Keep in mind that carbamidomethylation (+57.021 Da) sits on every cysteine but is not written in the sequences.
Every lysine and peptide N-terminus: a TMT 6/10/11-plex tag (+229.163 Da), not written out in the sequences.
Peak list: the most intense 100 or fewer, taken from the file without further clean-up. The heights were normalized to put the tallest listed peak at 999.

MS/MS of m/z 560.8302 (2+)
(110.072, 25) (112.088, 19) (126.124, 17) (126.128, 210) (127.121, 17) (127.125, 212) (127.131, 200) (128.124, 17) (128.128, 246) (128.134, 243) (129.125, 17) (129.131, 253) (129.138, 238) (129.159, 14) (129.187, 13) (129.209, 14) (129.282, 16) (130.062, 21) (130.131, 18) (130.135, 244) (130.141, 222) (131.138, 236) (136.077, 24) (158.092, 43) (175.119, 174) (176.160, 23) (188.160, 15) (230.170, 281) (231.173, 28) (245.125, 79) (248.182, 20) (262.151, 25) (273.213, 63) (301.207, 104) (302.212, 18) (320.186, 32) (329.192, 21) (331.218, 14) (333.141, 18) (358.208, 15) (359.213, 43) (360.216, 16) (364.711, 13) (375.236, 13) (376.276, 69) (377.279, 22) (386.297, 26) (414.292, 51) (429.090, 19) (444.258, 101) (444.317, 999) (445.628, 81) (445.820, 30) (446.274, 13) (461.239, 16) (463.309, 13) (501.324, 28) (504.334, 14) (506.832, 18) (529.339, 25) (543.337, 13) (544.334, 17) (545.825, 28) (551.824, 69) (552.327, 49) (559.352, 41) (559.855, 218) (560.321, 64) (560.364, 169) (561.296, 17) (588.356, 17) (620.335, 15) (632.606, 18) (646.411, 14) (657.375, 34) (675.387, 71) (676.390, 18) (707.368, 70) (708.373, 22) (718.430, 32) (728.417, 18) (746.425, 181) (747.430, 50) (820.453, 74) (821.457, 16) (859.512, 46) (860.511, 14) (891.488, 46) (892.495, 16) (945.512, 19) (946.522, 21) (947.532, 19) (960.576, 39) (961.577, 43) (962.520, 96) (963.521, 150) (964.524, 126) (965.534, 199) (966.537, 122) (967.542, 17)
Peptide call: AISSSAISR
Posterior probability: 0.99
Modified residues: only the fixed ones
Formula: C44[13C]4H86N13[15N]O16
Share of listed intensity explained: 59%
Protein's organism: Rattus norvegicus
Order not shown by the fragments: none
What each peak is:
230.170,intact tag
129.131,reporter
128.128,reporter
130.135,reporter
128.134,reporter
129.138,reporter
131.138,reporter
130.141,reporter
127.125,reporter
126.128,reporter
127.131,reporter
746.425,b6
175.119,y1
560.364,a4
301.207,b1
245.125,y2-NH3
820.453,y8
675.387,b5
707.368,y7
551.824,precursor-H2O++
273.213,a1
414.292,b2
747.430,b6 13C
552.327,precursor-H2O++ 13C
859.512,b7
158.092,y1-NH3
657.375,b5-H2O
718.430,a6
231.173,intact tag 13C
501.324,b3
386.297,a2
262.151,y2
708.373,y7 13C
112.088,imm. R-NH3
728.417,b6-H2O
130.131,reporter
302.212,b1 13C
676.390,b5 13C
333.141,int SSSA
127.121,reporter
588.356,b4
129.125,reporter
128.124,reporter
126.124,reporter
821.457,y8 13C
358.208,y3-NH3
620.335,y6
860.511,b7 13C
375.236,y3
446.274,y4

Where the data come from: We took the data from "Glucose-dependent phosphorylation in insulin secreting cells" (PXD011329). Source species: Rattus norvegicus. Recorded for this sample: strain: INS-1E; material: cell lysate; medium: Krebs-Ringer bicarbonate HEPES buffer; multiplexed conditions: high glucose 16.7 mM and low glucose 2.5 mM at 5, 30 and 60 min. For digestion, trypsin was used. MS instrument: LTQ Orbitrap Elite.